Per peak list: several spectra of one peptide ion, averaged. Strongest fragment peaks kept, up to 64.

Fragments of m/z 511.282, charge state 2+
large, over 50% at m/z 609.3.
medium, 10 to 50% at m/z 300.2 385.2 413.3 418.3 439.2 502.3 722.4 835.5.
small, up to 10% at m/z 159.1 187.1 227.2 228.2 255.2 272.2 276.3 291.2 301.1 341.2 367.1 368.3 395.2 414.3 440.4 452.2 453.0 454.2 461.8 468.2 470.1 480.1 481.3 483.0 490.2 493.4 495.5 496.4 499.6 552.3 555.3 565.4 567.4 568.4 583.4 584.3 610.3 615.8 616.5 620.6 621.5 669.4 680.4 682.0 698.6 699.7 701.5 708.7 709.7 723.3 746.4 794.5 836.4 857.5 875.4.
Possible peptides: {"GELLGLYEK": "firm"}
Modifications: none; Molecular formula: C47H76N10O15; Calculated mass: 1020.5492 Da; Explained intensity: 79%; Bond coverage: 7 of 8; Protein: Pyruvate dehydrogenase E1 component subunit alpha, mitochondrial (pda1, Q10489); Residues: 76-84; Taxon: Schizosaccharomyces pombe; Order not shown by the fragments: G1-E2
Fragment assignments: 187.1 -> b2, 300.2 -> b3, 385.2 -> a4, 413.3 -> b4, 414.3 -> b4 isotope, 418.3 -> y7^2+, 439.2 -> y3, 440.4 -> y3 isotope, 452.2 -> b5-18, 502.3 -> prec-18^2+, 552.3 -> y4, 565.4 -> b6-18, 583.4 -> b6, 584.3 -> b6 isotope, 609.3 -> y5, 610.3 -> y5 isotope, 722.4 -> y6, 723.3 -> y6 isotope, 746.4 -> b7, 835.5 -> y7, 836.4 -> y7 isotope, 875.4 -> b8

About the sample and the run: Source species: Schizosaccharomyces pombe. The data were collected using CID fragmentation. Fragment tolerance: 0.5 m/z.